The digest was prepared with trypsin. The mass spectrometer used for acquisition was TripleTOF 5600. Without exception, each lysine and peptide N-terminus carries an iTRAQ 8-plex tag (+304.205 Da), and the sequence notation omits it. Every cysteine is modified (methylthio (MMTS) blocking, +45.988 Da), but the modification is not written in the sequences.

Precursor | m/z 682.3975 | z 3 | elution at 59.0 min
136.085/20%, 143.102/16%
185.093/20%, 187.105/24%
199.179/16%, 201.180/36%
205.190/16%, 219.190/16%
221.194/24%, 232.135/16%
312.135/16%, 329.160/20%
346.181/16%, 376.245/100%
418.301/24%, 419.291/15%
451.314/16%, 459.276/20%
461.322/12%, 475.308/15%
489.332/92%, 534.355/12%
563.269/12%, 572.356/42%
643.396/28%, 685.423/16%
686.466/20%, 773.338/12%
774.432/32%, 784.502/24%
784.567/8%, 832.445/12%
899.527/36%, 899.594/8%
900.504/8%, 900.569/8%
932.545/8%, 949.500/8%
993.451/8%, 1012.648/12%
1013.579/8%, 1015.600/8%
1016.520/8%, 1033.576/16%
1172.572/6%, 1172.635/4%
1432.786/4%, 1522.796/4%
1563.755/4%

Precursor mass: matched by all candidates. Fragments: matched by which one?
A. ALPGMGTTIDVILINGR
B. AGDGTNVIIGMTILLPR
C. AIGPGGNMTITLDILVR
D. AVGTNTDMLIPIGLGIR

ALPGMGTTIDVILINGR, candidate A.

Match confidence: 99%
Fragment annotation: 346.181 [y(3)+]; 459.276 [y(4)+]; 572.356 [y(5)+]; 685.423 [y(6)+]; 784.502 [y(7)+]; 899.527 [y(8)+]; 376.245 [b(1)+]; 489.332 [b(2)+]; 643.396 [b(4)+]; 1033.576 [b(8)+]; 329.160 [y(3)-NH3+]